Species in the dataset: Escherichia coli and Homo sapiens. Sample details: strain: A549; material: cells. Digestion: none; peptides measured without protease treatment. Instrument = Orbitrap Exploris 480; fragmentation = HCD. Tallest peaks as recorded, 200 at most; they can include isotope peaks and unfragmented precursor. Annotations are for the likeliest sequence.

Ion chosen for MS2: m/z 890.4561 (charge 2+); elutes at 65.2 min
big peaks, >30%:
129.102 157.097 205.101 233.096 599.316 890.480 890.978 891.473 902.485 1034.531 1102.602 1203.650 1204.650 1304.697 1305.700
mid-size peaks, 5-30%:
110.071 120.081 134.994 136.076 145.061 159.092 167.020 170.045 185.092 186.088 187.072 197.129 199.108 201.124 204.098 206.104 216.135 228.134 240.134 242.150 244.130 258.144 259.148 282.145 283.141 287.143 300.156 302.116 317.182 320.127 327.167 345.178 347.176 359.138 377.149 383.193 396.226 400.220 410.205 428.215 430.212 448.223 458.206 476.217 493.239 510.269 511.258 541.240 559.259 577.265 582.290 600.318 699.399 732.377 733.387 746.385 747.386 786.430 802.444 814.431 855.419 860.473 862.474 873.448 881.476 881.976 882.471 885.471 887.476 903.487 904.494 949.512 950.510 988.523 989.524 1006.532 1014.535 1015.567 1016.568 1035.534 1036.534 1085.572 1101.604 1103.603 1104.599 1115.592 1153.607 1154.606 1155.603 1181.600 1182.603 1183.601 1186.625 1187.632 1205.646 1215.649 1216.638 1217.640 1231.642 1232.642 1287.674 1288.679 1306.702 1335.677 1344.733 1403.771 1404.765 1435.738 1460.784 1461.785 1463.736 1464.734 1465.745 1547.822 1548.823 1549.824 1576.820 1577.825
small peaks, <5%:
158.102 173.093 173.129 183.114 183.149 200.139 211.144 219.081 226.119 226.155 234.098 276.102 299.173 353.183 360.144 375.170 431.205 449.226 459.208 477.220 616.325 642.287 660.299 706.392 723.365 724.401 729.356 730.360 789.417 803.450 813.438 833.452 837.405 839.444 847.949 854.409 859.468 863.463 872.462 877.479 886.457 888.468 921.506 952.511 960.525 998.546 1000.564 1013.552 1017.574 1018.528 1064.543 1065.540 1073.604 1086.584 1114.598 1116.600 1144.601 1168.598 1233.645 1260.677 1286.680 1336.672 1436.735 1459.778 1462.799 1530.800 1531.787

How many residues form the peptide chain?
A total of 17 residues.

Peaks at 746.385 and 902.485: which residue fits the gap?
The gap equals 156.100 and corresponds to arginine (R), which has a residue mass of 156.101.

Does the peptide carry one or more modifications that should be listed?
No, there is none to report.

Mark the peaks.
204.098 y2 +NA | 317.182 y3 +L | 599.316 y6 +PGQ | 746.385 y7 +F | 902.485 y8 +R | 1015.567 y9 +L | 1102.602 y10 +S | 1203.650 y11 +T | 1304.697 y12 +T | 1403.771 y13 +V | 1460.784 y14 +G | 1547.822 y15 +S | 233.096 b2 +TM | 320.127 b3 +S | 377.149 b4 +G | 476.217 b5 +V | 577.265 b6 +T | 1034.531 b10 | 1181.600 b11 +F | 1335.677 b13 +PG | 1463.736 b14 +Q | 732.377 b14²⁺ | 1576.820 b15 +L | 186.088 y2-H2O | 187.072 y2-NH3 | 299.173 y3-H2O | 300.156 y3-NH3 | 428.215 y4-NH3 | 582.290 y6-NH3 | 729.356 y7-NH3 | 998.546 y9-NH3 | 1085.572 y10-NH3 | 1186.625 y11-NH3 | 1286.680 y12-H2O | 1287.674 y12-NH3 | 1530.800 y15-NH3 | 302.116 b3-H2O | 359.138 b4-H2O | 458.206 b5-H2O | 559.259 b6-H2O | 660.299 b7-H2O | 723.365 b14-H2O²⁺ | 205.101 a2 | 448.223 a5 | 1006.532 a10 | 1153.607 a11 | 1435.738 a14 | 1548.823 a15 | 129.102 GV-CO internal | 145.061 SG internal | 157.097 GV internal | 173.129 VT-CO internal | 183.114 VT-H2O internal | 200.139 LN-CO internal | 201.124 VT internal | 219.081 MS internal | 226.119 SGV-H2O internal | 228.134 LN internal | 240.134 GVT-H2O internal | 242.150 QL internal | 244.130 SGV internal | 258.144 GVT internal | 276.102 MSG internal | 283.141 PGQ internal | 345.178 SGVT internal | 375.170 MSGV internal | 396.226 PGQL internal | 430.212 FPGQ internal | 510.269 PGQLN internal | 120.081 immonium F | 158.102 GV internal isotope | 206.104 a2 isotope | 234.098 b2 isotope | 360.144 b4-H2O isotope | 449.226 a5 isotope | 459.208 b5-H2O isotope | 477.220 b5 isotope | 600.318 y6 isotope | 730.360 y7-NH3 isotope | 747.386 y7 isotope | 903.487 y8 isotope | 904.494 y8 2nd isotope | 1016.568 y9 isotope | 1017.574 y9 2nd isotope | 1035.534 b10 isotope | 1036.534 b10 2nd isotope | 1086.584 y10-NH3 isotope | 1103.603 y10 isotope | 1104.599 y10 2nd isotope | 1154.606 a11 isotope | 1155.603 a11 2nd isotope | 1182.603 b11 isotope | 1183.601 b11 2nd isotope | 1187.632 y11-NH3 isotope | 1204.650 y11 isotope | 1205.646 y11 2nd isotope | 1288.679 y12-NH3 isotope | 1305.700 y12 isotope | 1306.702 y12 2nd isotope | 1336.672 b13 isotope | 1404.765 y13 isotope | 1436.735 a14 isotope | 1461.785 y14 isotope | 1462.799 y14 2nd isotope | 1464.734 b14 isotope | 1465.745 b14 2nd isotope | 1549.824 a15 isotope | 1577.825 b15 isotope

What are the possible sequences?
1. TMSGVTTSLRFPGQLNA (99%)